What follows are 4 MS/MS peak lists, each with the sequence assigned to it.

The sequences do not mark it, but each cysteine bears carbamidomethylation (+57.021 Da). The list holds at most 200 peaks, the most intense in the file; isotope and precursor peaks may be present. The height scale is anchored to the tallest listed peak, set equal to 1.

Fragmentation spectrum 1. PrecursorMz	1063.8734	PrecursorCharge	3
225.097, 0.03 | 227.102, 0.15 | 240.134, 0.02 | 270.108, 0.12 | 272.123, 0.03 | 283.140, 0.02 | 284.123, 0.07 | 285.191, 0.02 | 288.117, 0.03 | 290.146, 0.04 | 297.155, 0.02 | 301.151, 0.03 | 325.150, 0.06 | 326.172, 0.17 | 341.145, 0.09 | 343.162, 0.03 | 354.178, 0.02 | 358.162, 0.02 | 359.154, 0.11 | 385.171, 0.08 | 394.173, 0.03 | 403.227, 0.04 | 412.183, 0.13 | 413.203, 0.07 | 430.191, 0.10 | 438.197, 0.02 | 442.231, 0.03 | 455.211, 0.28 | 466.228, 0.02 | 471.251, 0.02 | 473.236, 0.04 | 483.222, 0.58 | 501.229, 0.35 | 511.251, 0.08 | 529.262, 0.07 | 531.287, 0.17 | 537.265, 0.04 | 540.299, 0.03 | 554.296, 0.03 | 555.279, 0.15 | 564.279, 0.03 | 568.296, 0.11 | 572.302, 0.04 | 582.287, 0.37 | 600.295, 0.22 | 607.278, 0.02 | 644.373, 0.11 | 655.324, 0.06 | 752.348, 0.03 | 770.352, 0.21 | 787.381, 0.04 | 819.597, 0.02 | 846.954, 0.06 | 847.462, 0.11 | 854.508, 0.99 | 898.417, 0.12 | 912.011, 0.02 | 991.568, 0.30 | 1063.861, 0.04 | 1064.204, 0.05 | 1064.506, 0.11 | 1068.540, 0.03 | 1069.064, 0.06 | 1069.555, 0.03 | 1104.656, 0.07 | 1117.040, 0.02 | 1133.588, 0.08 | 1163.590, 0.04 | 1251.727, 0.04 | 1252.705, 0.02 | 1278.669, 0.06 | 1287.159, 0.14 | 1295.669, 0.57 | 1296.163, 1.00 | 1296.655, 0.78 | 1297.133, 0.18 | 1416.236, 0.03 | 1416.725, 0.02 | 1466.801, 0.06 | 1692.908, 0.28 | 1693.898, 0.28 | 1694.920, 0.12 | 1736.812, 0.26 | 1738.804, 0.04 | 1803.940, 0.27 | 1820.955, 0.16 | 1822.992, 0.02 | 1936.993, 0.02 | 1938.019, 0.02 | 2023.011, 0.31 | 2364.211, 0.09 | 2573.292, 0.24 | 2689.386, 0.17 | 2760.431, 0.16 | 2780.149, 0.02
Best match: GTEAAAVPEVELSDQPENTFLHPIIQIDR
ID confidence: 0.99
Mods: none
Precursor mass error: -0.2 ppm
Fragment ions: 227.102 int. PE, 270.108 b3-H2O, 272.123 int. EAA, 288.117 b3, 290.146 y2, 326.172 int. VPE, 341.145 b4-H2O, 343.162 int. EAAA, 358.162 int. EVE, 359.154 b4, 403.227 y3, 412.183 b5-H2O, 430.191 b5, 455.211 int. PEVE, 473.236 a6, 483.222 b6-H2O, 501.229 b6, 531.287 y4, 568.296 int. PEVEL, 572.302 a7, 582.287 b7-H2O, 600.295 b7, 644.373 y5, 655.324 int. PEVELS, 846.954 y14^2+, 847.462 y14^2+ iso1, 854.508 y7, 991.568 y8, 1068.540 y18^2+, 1104.656 y9, 1251.727 y10, 1287.159 y22-NH3^2+, 1295.669 y22^2+, 1296.163 y22^2+ iso1, 1296.655 y22^2+ iso2, 1416.236 y25^2+, 1466.801 y12, 1692.908 y14, 1693.898 y14 iso1, 1803.940 y15-NH3, 1820.955 y15, 2023.011 y17, 2364.211 y20, 2573.292 y22-NH3, 2689.386 y23, 2760.431 y24

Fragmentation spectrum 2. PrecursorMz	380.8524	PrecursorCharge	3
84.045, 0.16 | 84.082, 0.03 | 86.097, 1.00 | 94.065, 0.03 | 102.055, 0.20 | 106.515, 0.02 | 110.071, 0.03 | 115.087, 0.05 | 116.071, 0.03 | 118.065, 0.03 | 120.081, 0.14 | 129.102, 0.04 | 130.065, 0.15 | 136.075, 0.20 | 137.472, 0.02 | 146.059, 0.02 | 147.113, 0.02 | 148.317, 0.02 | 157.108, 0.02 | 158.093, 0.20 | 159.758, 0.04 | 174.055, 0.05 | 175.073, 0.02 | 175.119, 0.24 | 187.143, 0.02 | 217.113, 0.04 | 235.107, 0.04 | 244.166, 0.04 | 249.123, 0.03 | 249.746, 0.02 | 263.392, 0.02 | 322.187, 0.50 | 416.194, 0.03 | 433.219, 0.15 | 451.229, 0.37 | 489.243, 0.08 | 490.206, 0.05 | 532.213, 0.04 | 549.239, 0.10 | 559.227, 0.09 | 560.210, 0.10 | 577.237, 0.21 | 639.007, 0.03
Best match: EFRQEEFR
ID confidence: 0.85
Mods: none
Precursor mass error: -0.5 ppm
Fragment ions: 84.045 E-H2O immonium, 102.055 a1, 120.081 F immonium, 157.108 y1-H2O, 158.093 y1-NH3, 175.119 y1, 217.113 b3^2+, 249.123 a2, 322.187 y2, 416.194 b3-NH3, 433.219 b3, 451.229 y3

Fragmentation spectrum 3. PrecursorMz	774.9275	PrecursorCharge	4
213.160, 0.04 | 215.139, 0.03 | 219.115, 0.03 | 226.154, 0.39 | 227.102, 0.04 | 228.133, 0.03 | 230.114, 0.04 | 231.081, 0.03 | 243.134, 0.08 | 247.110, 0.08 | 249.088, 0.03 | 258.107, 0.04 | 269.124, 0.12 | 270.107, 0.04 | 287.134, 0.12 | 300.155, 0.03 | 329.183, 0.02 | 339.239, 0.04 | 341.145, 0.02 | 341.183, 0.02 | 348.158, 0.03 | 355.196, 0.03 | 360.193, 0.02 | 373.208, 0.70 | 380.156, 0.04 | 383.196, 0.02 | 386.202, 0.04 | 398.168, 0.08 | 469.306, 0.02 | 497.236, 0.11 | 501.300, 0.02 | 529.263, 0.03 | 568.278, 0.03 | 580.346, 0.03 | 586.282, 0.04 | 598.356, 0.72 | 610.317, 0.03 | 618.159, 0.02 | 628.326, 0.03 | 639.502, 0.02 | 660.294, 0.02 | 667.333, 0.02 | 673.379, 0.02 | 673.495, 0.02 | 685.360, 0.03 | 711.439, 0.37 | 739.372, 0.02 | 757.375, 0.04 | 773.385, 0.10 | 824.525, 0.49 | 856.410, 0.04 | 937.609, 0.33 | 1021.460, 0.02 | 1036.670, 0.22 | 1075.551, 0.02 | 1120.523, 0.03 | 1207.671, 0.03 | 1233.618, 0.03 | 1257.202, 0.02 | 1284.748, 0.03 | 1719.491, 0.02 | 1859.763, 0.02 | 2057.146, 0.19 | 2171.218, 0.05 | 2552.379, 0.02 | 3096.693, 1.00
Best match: VAEGTQVLELPFKGDDITM[+15.9949]VLILPKPEK
ID confidence: 0.90
Mods: oxidation on M19
Precursor mass error: -0.6 ppm
Fragment ions: 213.160 int. VL, 215.139 int. IT, 219.115 int. M[+15.9949]V-CO, 226.154 int. PK, 227.102 int. PE, 228.133 int. QV, 230.114 int. TQ, 231.081 int. TM[+15.9949]-H2O, 243.134 int. LE, 247.110 int. M[+15.9949]V, 249.088 int. TM[+15.9949], 258.107 int. AEG, 269.124 int. GTQ-H2O, 287.134 int. GTQ, 300.155 b3, 329.183 int. TQV, 339.239 int. LPK, 348.158 int. TM[+15.9949]V, 355.196 y3-H2O, 360.193 int. M[+15.9949]VL, 373.208 y3, 386.202 int. GTQV, 469.306 y8^2+, 501.300 y4, 568.278 b6-H2O, 580.346 y5-H2O, 586.282 b6, 598.356 y5, 660.294 int. PFKGDD, 667.333 b7-H2O, 685.360 b7, 711.439 y6, 824.525 y7, 937.609 y8, 1036.670 y9, 1284.748 y11, 2057.146 y18, 3096.693 precursor

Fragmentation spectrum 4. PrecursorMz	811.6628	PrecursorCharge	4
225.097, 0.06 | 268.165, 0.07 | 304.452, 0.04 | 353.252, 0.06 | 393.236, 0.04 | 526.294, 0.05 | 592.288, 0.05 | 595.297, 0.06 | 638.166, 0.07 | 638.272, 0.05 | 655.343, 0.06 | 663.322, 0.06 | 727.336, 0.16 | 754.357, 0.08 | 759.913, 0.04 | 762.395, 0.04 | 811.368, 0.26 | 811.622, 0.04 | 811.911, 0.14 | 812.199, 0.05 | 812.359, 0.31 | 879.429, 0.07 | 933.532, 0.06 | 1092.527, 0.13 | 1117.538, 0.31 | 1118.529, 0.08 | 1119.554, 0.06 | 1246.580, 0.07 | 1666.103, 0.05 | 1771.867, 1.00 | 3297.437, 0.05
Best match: APEEPNIQVNPLGIPVNSKEPEEVATCVGR
ID confidence: 0.90
Mods: only the fixed ones
Precursor mass error: -0.6 ppm
Fragment ions: 268.165 int. PLG, 592.288 y5, 638.272 b6, 655.343 int. PVNSKE, 663.322 y6, 762.395 y7, 879.429 b8, 1092.527 b10, 1117.538 y10, 1246.580 y11, 1771.867 y16

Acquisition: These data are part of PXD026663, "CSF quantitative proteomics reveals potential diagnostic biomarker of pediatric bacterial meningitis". Sample organism: Homo sapiens. The protease here was trypsin. Acquisition instrument: Q Exactive. Where isotope peaks gave a fragment's charge, it was converted to its singly charged m/z.